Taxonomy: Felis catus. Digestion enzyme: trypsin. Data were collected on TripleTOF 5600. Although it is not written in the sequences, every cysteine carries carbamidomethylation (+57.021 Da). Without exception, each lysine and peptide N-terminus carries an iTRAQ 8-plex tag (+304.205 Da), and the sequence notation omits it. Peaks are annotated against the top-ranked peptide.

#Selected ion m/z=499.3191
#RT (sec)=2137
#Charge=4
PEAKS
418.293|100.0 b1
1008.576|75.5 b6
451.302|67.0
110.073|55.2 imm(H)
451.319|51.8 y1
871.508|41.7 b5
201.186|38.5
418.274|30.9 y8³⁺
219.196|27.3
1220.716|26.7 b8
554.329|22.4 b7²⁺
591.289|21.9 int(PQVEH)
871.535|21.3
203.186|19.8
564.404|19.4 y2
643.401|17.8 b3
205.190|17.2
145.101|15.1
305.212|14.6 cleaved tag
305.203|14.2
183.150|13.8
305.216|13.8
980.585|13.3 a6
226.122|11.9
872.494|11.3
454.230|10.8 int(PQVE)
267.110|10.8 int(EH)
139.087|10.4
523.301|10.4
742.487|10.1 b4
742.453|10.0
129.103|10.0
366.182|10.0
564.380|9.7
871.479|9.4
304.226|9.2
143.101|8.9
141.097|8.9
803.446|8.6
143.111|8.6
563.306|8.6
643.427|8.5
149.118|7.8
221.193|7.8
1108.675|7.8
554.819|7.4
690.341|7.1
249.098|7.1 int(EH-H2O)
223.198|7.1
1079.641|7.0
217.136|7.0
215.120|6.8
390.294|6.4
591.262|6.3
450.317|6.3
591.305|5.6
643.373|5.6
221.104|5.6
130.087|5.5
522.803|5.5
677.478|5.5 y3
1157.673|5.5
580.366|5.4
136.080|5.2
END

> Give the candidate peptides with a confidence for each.
LPQVEHVLPLLK (99%)

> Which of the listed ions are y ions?
y1, y2, y3 and y8.

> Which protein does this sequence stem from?
Mtr4 exosome RNA helicase (MTREX, A0ABI7Z826), residues 438 to 449.

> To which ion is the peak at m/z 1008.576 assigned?
m/z 1008.576 represents b6, namely the first 6 residues (LPQVEH), charge 1+.